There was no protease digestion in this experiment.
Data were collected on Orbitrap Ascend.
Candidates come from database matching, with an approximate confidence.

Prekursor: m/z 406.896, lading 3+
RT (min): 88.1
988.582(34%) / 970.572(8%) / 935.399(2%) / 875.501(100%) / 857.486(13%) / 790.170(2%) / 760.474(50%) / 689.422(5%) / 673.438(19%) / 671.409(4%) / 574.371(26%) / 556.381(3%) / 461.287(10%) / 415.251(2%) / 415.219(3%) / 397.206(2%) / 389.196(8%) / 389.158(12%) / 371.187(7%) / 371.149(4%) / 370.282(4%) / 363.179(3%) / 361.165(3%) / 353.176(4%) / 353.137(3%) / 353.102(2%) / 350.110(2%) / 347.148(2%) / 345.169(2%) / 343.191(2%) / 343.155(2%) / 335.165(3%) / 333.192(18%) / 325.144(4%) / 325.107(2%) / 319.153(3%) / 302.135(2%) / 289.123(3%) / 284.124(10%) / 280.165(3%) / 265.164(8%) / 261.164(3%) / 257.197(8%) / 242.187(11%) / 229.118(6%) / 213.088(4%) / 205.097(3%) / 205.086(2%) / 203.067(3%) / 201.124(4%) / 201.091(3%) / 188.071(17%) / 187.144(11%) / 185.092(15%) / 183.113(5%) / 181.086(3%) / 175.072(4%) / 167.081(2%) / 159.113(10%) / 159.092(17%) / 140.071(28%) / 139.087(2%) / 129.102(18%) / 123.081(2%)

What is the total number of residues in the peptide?
10 residues in total.

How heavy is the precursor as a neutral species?
First m/z − 1.00728, then × 3: 1217.666 Da.

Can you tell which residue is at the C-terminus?
Tryptophan, W.

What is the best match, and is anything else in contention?
ETLDSVLKKW
Est. probability: 99%
Not ruled out: n/a

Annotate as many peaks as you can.
y1 205.097, y2 333.192, y3 461.287, y4 574.371, y5 673.438, y6 760.474, y7 875.501, y8 988.582, y7-H2O 857.486, y8-H2O 970.572, b2-H2O 213.088, internal DS-CO 175.072, internal LD-CO 201.124, internal DS 203.067, internal LD 229.118, internal LK 242.187, internal KK 257.197, internal DSV-H2O 284.124, internal DSV 302.135, internal LKK 370.282, internal LDSV 415.219, immonium W 159.092

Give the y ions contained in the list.
y1, y2, y3, y4, y5, y6, y7 and y8.

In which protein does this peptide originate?
Rho-related GTP-binding protein RhoN (RND2, P52198), residues 92 to 101; the same sequence is also encoded elsewhere (other genes: 1).

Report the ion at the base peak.
m/z 875.501 is assigned as y7, that is, the last 7 residues (DSVLKKW), charge 1+.

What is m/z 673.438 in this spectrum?
The peak at m/z 673.438 is assigned to y5, which represents the last 5 residues (VLKKW), charge 1+.